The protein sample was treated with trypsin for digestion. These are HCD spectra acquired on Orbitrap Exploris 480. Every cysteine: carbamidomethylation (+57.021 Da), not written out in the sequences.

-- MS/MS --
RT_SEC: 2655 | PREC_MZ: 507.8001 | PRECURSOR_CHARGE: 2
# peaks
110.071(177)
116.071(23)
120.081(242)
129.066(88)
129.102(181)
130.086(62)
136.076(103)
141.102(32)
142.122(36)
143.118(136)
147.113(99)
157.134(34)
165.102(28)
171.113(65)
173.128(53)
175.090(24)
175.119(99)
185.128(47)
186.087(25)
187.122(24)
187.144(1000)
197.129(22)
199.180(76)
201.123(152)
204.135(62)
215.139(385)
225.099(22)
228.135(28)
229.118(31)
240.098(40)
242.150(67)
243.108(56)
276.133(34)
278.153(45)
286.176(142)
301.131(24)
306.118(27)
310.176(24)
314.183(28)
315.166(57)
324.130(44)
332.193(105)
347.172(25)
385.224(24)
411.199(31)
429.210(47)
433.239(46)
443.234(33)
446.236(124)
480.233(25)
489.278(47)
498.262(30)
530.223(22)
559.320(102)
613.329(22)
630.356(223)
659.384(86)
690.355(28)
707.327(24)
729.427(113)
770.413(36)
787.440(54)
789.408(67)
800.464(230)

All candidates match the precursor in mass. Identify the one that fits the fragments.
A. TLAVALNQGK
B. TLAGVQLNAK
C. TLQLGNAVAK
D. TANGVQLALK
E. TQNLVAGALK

TLAVALNQGK, candidate A.

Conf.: almost certain
Peaks accounted for:
y1-18	129.102
y1-17	130.086
int(AV-28)	143.118
y1	147.113
int(LA-28)	157.134
int(AV)	171.113
int(LA)	185.128
int(QG)	186.087
a2	187.144
b2-18	197.129
y2	204.135
b2	215.139
int(LN)	228.135
int(AVA)	242.150
int(NQ)	243.108
b3	286.176
y3-18	314.183
y3-17	315.166
y3	332.193
y4-17	429.210
y4	446.236
y5	559.320
y6-17	613.329
y6	630.356
y7	729.427
y8	800.464